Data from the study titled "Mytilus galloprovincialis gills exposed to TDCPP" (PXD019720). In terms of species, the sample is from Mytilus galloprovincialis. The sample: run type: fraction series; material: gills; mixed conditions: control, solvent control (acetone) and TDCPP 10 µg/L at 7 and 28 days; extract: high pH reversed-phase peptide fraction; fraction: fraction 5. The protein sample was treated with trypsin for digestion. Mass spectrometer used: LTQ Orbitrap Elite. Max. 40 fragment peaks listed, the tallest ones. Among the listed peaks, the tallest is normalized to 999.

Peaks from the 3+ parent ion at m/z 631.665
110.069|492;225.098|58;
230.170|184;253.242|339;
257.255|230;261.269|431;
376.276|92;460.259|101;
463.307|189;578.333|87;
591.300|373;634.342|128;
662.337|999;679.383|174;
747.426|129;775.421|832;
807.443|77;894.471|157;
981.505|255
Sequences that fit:
1. [TMT6plex]-ETMALHSSQTDSK[TMT6plex], 0.99
Formula: C73[13C]8H135N19[15N]2O28S
Matched intensity: 81%
Bonds covered: 11 of 12
Protein: Cortactin (MGAL_10B060792, A0A8B6BP95)
Protein positions: 463-475
Species: Mytilus galloprovincialis
Precursor neutral mass: 1891.973 Da
Ion assignments:
110.069|492 imm(H);225.098|58 int(HS);
230.170|184 whole tag;253.242|339 ?;
257.255|230 ?;261.269|431 ?;
376.276|92 y1;460.259|101 b2;
463.307|189 y2;578.333|87 y3;
591.300|373 b3;634.342|128 a4;
662.337|999 b4;679.383|174 y4;
747.426|129 a5;775.421|832 b5;
807.443|77 y5;894.471|157 y6;
981.505|255 y7